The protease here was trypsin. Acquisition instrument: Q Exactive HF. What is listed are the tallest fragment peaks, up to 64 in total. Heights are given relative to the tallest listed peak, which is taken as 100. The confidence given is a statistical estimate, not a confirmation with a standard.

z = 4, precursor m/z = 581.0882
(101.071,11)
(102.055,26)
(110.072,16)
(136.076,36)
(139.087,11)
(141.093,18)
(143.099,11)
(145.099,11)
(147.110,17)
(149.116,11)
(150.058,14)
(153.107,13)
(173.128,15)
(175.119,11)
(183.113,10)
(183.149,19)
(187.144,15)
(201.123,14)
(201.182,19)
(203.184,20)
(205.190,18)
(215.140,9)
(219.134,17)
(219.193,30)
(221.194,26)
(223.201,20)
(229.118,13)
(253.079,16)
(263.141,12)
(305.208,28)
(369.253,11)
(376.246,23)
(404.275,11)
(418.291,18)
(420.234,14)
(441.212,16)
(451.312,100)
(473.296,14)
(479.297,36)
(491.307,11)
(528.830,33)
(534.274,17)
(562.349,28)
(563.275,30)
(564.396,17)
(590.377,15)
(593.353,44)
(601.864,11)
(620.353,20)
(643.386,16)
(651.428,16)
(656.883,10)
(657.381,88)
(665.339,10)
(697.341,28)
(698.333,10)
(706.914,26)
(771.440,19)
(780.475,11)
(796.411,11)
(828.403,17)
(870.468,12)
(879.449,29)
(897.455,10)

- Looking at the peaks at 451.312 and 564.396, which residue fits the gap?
  The step is 113.084; leucine or isoleucine (L/I) has residue mass 113.084 and matches it.

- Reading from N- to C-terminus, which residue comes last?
  K, that is, lysine.

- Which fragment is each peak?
  101.07	imm Q
102.06	imm E
136.08	imm Y
305.21	tag ion
369.25	b1++
451.31	y1
479.30	b3++
528.83	b4++
564.40	y2
593.35	b5++
651.43	y3
657.38	b6++
706.91	b7++
771.44	b8++
780.48	y4
870.47	b10-H2O++

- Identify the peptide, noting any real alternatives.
  1. [+304.2054]-K[+304.2054]GYVEQVEESLK[+304.2054], confident

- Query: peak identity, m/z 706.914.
  The peak at m/z 706.914 is b7++: the first 7 residues (KGYVEQV), charge 2+.

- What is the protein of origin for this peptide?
  glycerophosphocholine cholinephosphodiesterase (C7M84_000039, A0A423TXM4), residues 272 to 283.